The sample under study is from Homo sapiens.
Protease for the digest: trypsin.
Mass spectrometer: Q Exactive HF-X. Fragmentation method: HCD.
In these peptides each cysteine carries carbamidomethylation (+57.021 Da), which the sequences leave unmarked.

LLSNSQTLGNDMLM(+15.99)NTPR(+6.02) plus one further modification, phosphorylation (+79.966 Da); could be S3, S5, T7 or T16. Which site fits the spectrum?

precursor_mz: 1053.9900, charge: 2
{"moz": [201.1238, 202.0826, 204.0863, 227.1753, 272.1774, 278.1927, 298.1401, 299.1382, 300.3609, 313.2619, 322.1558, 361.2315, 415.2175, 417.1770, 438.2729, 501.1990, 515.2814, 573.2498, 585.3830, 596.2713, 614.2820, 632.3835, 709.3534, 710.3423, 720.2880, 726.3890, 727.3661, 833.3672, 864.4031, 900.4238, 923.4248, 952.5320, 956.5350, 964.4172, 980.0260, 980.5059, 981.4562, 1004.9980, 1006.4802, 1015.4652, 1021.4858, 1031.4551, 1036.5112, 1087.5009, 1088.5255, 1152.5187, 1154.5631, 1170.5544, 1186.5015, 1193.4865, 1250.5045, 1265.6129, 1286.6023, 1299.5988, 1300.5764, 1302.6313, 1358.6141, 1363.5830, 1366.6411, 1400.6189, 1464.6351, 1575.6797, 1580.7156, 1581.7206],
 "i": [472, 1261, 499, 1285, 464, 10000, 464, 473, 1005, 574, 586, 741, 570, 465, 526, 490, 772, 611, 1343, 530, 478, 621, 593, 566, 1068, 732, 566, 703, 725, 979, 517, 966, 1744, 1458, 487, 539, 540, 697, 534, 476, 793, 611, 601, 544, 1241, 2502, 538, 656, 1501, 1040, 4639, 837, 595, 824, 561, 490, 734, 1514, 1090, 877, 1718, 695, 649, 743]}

The signal assigned to y(7)+ at 964.4172, y(10)+ at 1250.5045 and y(11)+ at 1363.5830 is compatible with T16 and not with T7. The assignment to T16 agrees with y(10)+ at 1250.5045, y(11)+ at 1363.5830 and y(12)+ at 1464.6351, while the assignment to S5 does not. Ion(s) y(10)+ at 1250.5045, y(11)+ at 1363.5830 and y(12)+ at 1464.6351: match for T16, no match for S3. The position is T16, as in LLSNSQTLGNDMLM(+15.99)NT(+79.97)PR(+6.02).

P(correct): 98%
Peak annotations:
internal LS: 201.1238
internal SN: 202.0826
b(2)+: 227.1753
y(2)+: 278.1927
y(3)-H3PO4+: 361.2315
internal SNSQ: 417.1770
b(5)+: 515.2814
y(4)+: 573.2498
y(5)+: 720.2880
b(7)-H2O+: 726.3890
b(7)-NH3+: 727.3661
y(6)+: 833.3672
y(7)+: 964.4172
y(8)-H3PO4+: 981.4562
prec-H3PO4++: 1004.9980
y(10)-H3PO4+: 1152.5187
y(10)-CH4SO+: 1186.5015
y(9)+: 1193.4865
y(10)+: 1250.5045
y(11)-H3PO4+: 1265.6129
y(11)+: 1363.5830
y(12)-H3PO4+: 1366.6411
y(12)+: 1464.6351
y(13)-NH3+: 1575.6797
y(14)-H3PO4+: 1581.7206